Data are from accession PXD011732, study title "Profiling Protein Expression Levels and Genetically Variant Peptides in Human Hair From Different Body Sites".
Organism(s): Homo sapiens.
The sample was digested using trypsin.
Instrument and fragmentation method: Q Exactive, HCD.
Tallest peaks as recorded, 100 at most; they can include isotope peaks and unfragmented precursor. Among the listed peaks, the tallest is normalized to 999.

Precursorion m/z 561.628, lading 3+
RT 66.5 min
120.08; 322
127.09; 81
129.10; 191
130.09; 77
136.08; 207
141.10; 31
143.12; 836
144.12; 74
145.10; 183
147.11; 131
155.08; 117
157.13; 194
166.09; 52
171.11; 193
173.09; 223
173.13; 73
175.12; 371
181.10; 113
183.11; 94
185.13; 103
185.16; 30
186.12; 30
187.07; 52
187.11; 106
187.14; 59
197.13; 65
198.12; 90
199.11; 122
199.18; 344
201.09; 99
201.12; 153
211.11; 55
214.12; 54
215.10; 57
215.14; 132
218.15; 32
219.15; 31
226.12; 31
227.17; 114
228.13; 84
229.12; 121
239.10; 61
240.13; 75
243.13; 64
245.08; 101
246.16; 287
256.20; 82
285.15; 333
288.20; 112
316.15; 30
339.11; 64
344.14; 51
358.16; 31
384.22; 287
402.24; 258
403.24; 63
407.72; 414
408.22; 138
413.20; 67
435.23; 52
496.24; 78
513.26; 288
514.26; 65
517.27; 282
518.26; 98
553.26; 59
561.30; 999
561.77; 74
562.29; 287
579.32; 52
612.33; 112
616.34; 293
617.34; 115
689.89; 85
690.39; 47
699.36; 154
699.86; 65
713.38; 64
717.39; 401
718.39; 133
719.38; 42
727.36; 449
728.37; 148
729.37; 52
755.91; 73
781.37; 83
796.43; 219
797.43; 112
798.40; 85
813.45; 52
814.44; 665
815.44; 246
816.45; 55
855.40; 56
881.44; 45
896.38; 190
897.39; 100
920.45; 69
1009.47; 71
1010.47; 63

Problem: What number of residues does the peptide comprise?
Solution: The peptide has 15 residues.

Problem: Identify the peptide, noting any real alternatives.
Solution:
* (cam)-LNVEVDAAPTVDLNR, 90%

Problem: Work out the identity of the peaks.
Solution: 175.12 y1; 402.24 y3; 517.27 y4; 616.34 y5; 717.39 y6; 814.44 y7; 407.72 y7^2; 171.11 b1; 285.15 b2; 384.22 b3; 513.26 b4; 612.33 b5; 727.36 b6; 798.40 b7; 796.43 y7-18; 496.24 b4-17; 781.37 b7-17; 143.12 a1; 699.36 a6; 173.13 int(TV-28); 181.10 int(PT-18); 183.11 int(TV-18); 186.12 int(NV-28); 187.07 int(DA); 187.11 int(VD-28); 199.11 int(PT); 201.12 int(TV); 211.11 int(VE-18); 214.12 int(NV); 215.10 int(VD); 228.13 int(LN); 229.12 int(VE); 240.13 int(AAP); 316.15 int(TVD); 344.14 int(EVD); 413.20 int(PTVD); 144.12 a1 M+1; 408.22 y7^2 M+1; 617.34 y5 M+1; 718.39 y6 M+1; 728.37 b6 M+1; 729.37 b6 M+2; 797.43 y7-18 M+1; 815.44 y7 M+1; 816.45 y7 M+2

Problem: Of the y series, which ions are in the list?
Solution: y1, y3, y4, y5, y6 and y7.

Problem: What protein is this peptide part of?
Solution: Keratin, type I cuticular Ha1 (KRT31, Q15323), residues 209 to 223.

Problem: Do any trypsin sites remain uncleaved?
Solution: Zero missed sites.

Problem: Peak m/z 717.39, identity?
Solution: The signal at m/z 717.39 is annotated y6: the last 6 residues (TVDLNR), charge 1+.